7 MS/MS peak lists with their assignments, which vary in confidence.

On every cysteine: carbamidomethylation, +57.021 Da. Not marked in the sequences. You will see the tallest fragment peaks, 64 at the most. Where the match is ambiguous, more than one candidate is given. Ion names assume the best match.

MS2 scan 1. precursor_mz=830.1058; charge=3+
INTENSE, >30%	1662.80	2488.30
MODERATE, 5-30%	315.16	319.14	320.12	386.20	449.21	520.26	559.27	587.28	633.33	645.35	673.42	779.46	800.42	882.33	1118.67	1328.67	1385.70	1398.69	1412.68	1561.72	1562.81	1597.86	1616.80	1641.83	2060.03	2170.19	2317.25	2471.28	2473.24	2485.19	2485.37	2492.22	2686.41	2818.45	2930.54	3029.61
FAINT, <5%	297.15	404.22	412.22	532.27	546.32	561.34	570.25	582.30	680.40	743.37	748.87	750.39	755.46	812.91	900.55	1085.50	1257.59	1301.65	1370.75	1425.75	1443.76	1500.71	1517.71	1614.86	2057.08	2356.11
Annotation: 673.42: y6 | 900.55: y8 +NL | 1370.75: y13 | 2057.08: y19 | 2170.19: y20 +I | 2317.25: y21 +F | 319.14: b3 +NGF | 1517.71: b14 | 743.37: b7-NH3 | 1412.68: b13-H2O | 1500.71: b14-NH3 | 2488.30: precursor
Peptide: NGFIQSLKDDPSQSANLLAE(+14.02)AKK
ID confidence: 15%
Other possibilities: NGFIQSLKDDPSQSANLLAEAK(+14.02)K (prob. 10%)

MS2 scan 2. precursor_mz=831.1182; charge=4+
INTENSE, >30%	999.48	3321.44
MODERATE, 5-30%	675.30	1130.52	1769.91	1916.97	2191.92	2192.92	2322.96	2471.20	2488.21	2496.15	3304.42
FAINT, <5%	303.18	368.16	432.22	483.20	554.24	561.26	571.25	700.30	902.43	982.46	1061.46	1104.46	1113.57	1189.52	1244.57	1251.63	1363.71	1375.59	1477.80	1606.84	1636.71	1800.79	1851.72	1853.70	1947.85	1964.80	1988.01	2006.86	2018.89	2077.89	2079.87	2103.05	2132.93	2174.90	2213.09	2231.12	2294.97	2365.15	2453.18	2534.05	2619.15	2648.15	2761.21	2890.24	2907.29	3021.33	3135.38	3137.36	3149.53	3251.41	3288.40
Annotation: 303.18: y2 +QR | 432.22: y3 +E | 561.26: y4 +E | 675.30: y5 +N | 902.43: y7 +NL | 999.48: y8 +P | 1130.52: y9 +M | 1244.57: y10 +N | 1800.79: y14 | 1947.85: y15 +F | 2018.89: y16 +A | 2132.93: y17 +N | 2907.29: y23 | 3021.33: y24 +N | 3135.38: y25 +N | 1061.46: b9 | 1189.52: b10 +Q | 1851.72: b15 | 1964.80: b16 +I | 2077.89: b17 +L | 2191.92: b18 +N | 2322.96: b19 +M | 2534.05: b21 +PN | 2761.21: b23 +LN | 2890.24: b24 +E | 982.46: y8-NH3 | 2174.90: b18-NH3 | 2294.97: a19 | 3321.44: precursor | 2192.92: b18 isotope
Peptide: ADNNFNKEQQNAFYEILNMPNLNEEQR plus a calcium ion in place of two protons (+37.947 Da), site not determined
ID confidence: 90%
Taxon: Staphylococcus aureus

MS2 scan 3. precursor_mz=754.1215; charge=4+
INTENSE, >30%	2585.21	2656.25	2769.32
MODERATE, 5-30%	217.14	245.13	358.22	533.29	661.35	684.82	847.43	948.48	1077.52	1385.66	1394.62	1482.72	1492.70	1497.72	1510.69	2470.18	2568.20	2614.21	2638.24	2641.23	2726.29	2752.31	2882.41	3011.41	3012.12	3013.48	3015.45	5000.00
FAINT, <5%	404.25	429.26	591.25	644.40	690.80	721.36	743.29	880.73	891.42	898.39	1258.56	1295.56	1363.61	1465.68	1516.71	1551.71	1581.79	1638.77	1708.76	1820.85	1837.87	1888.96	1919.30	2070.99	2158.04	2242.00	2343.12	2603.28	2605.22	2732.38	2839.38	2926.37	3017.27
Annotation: 404.25: y4 | 533.29: y5 +E | 661.35: y6 +Q | 847.43: y7 +W | 948.48: y8 +T | 1077.52: y9 +E | 2470.18: y21 | 2585.21: y22 +D | 2656.25: y23 +A | 2769.32: y24 +L | 2882.41: y25 +L | 245.13: b2 +ML | 358.22: b3 +L | 429.26: b4 +A | 1837.87: b16 | 2568.20: y22-NH3 | 2638.24: y23-H2O | 2752.31: y24-NH3 | 1820.85: b16-NH3 | 217.14: a2
Peptide: MLLADQGQSWKEEVVTVETWQEGSLK plus a sodium ion in place of a proton (+21.982 Da), site not determined
ID confidence: 40%

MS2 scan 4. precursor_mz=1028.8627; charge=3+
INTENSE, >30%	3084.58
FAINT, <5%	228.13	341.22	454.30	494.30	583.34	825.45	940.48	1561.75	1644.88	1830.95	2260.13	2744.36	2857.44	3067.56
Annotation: 494.30: y4 | 825.45: y7 +PYA | 940.48: y8 +D | 1561.75: y14 | 2744.36: y25 | 2857.44: y26 +I | 228.13: b2 +NI | 341.22: b3 +I | 454.30: b4 +L | 583.34: b5 +E | 2260.13: b21 | 3084.58: precursor
Peptide: NIILEEGKEILVGDVGQTVDDPYATFVK and a sodium ion in place of a proton (+21.982 Da), position not fixed by the fragments
ID confidence: 40%

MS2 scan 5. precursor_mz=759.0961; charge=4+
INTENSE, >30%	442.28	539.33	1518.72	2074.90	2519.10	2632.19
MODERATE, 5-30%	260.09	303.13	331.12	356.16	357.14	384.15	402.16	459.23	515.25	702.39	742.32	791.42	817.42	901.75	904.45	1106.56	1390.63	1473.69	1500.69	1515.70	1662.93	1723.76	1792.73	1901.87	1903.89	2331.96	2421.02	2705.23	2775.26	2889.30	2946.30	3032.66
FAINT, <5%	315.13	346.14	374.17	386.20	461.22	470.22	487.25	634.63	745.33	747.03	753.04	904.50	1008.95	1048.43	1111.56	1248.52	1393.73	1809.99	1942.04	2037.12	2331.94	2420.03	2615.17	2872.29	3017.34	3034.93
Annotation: 442.28: y4 | 539.33: y5 +P | 702.39: y6 +Y | 817.42: y7 +D | 904.45: y8 +S | 1792.73: y15 | 2074.90: y18 +PGK | 2420.03: y21 +DMV | 2519.10: y22 +V | 2632.19: y23 +I | 901.75: y24³⁺ +A | 2889.30: y26 +DA | 2946.30: y27 +G | 260.09: b3 +SGD | 331.12: b4 +A | 402.16: b5 +A | 515.25: b6 +I | 2331.96: b22 | 2615.17: y23-NH3 | 2872.29: y26-NH3 | 384.15: b5-H2O | 303.13: a4 | 487.25: a6 | 315.13: internal-GDAA | 346.14: internal-VDM | 459.23: internal-IVDM
Peptide: SGDAAIVDMVPGKPMCVESFSDYPPLGR with a potassium ion in place of a proton (+37.956 Da) (unlocalised)
ID confidence: 90%

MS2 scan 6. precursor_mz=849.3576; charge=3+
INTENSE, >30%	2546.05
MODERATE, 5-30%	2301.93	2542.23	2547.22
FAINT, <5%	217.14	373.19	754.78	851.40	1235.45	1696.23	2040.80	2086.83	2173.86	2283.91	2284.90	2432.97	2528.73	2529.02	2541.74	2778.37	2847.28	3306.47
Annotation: 2086.83: y19 | 2173.86: y20 +S | 2301.93: y21 +Q | 2432.97: y22 +M | 373.19: b3 +IMQ | 1235.45: b11 | 2040.80: b19 | 2283.91: y21-H2O | 2284.90: y21-NH3 | 217.14: a2 | 2546.05: precursor
Peptide: IMQSSSEVGYDAMAGDFVNMVEK and a calcium ion in place of two protons (+37.947 Da), position not fixed by the fragments
ID confidence: 40%

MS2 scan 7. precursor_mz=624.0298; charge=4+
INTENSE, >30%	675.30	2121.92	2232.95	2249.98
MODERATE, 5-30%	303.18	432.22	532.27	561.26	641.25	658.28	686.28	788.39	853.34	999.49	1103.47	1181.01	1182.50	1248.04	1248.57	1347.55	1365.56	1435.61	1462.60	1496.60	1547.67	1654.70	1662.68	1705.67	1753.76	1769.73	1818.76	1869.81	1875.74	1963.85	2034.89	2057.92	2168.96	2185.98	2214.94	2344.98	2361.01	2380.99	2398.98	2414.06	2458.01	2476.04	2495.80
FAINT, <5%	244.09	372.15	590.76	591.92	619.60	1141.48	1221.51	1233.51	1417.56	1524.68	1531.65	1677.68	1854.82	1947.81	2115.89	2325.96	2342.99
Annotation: 303.18: y2 +QR | 432.22: y3 +E | 561.26: y4 +E | 675.30: y5 +N | 788.39: y6 +L | 999.49: y8 +PN | 1963.85: y15 | 2034.89: y16 +A | 2121.92: y17 +S | 2249.98: y18 +Q | 244.09: b2 +DQ | 372.15: b3 +Q | 1233.51: b10 | 1347.55: b11 +N | 1705.67: b14 +M(+15.99)PN | 1818.76: b15 +L | 658.28: y5-NH3 | 2057.92: y17-CH4SO | 2185.98: y18-CH4SO | 2232.95: y18-NH3 | 2361.01: y19-NH3 | 1181.01: y19-NH3²⁺
Peptide: DQQSAFYEILNM(+15.99)PNLNEEQR with a potassium ion in place of a proton (+37.956 Da); the site is not settled
ID confidence: 90%
Taxon: Staphylococcus aureus

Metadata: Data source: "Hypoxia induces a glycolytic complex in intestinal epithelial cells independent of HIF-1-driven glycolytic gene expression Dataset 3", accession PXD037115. The sample was obtained from Homo sapiens. The study asks how hypoxia promotes glycolysis beyond HIF-1-driven transcription of glycolytic enzymes. Rate-limiting glycolytic enzymes were immunoprecipitated from Caco-2 intestinal epithelial cells kept in normoxia or hypoxia (1% O2), and their interactomes were analysed by mass spectrometry. Protein cleavage by trypsin. Spectra were acquired on Q Exactive. The software merged each recognised isotope cluster into one peak at charge 1.